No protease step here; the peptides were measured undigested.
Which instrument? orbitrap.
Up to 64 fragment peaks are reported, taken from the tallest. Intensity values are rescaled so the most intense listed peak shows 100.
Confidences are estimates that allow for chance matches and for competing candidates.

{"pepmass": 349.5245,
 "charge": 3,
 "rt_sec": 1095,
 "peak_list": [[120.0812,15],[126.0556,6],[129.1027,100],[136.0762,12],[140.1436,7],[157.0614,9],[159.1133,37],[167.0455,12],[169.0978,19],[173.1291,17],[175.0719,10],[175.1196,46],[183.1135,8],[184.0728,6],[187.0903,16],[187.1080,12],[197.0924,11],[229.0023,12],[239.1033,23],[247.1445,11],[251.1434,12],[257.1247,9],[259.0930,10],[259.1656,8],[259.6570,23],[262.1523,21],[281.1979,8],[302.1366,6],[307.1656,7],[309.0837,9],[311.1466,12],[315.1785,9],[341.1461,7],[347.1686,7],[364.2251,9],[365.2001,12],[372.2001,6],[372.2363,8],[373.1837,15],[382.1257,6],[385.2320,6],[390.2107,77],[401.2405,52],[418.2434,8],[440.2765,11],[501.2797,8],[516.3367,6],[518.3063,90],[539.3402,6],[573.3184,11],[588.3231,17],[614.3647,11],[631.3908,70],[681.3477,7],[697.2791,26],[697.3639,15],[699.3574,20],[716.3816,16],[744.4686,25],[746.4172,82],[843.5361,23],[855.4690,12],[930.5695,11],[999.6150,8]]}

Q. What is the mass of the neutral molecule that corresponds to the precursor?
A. M = (m/z − 1.00728) × 3 = 1045.552 Da.

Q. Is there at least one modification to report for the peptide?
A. None.

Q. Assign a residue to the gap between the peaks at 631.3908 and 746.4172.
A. The gap amounts to 115.0264; the matching residue is aspartate (D) at residue mass 115.0269.

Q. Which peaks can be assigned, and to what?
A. 175.1196 y1 +R, 262.1523 y2 +S, 390.2107 y3 +Q, 518.3063 y4 +K, 259.6570 y4²⁺, 631.3908 y5 +I, 746.4172 y6 +D, 372.2001 y3-H2O, 373.1837 y3-NH3, 501.2797 y4-NH3, 251.1434 y4-NH3²⁺, 614.3647 y5-NH3, 365.2001 y6-NH3²⁺, 184.0728 b2-H2O, 302.1366 internal SVD

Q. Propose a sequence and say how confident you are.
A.
1. NSVDIKQSR - confident, 99%

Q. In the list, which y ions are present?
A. y1, y2, y3, y4, y5 and y6.

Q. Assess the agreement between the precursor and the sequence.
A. Theoretical m/z 349.5245; mass error 0.0 ppm.

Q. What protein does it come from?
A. WD repeat-containing protein 1 (WDR1, O75083), residues 150 to 158.